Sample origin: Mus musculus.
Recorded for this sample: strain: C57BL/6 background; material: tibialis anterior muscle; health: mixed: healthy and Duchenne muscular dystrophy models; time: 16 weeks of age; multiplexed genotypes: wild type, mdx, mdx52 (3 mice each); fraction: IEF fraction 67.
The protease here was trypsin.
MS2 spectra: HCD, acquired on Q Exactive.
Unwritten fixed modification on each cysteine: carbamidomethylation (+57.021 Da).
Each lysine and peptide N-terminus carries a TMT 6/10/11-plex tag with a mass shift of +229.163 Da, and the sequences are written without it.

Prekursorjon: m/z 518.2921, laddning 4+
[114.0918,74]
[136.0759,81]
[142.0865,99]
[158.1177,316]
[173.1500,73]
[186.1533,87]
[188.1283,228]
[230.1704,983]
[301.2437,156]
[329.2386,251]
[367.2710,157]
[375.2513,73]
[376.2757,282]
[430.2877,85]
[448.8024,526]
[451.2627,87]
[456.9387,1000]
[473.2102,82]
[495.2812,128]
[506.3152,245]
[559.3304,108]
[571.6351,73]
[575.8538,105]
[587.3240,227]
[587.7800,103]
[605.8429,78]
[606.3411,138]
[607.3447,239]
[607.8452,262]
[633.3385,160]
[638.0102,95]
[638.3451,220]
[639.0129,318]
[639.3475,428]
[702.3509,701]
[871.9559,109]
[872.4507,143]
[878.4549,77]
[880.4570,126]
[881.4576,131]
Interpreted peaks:
376.28: y1
367.27: y2++
448.80: y3++
506.32: y4++
456.94: y7+++
495.28: y8+++
329.24: b1
587.32: b3
702.35: b4
587.78: b8++
575.85: y5-NH3++
301.24: a1
430.29: a2
559.33: a3
473.21: int(DSNR)
136.08: Imm-Y
230.17: tag ion
Peptide call: VEEDSNRDYKK (almost certain)
Modifications: only the fixed ones | Calculated monoisotopic mass: 2069.1362 Da | Precursor error: +1.5 ppm | Backbone bonds with an ion: 7 of 10 | Source protein: Protein phosphatase 1 regulatory subunit 12B (Ppp1r12b, Q8BG95) | Observed mass: 2069.139 Da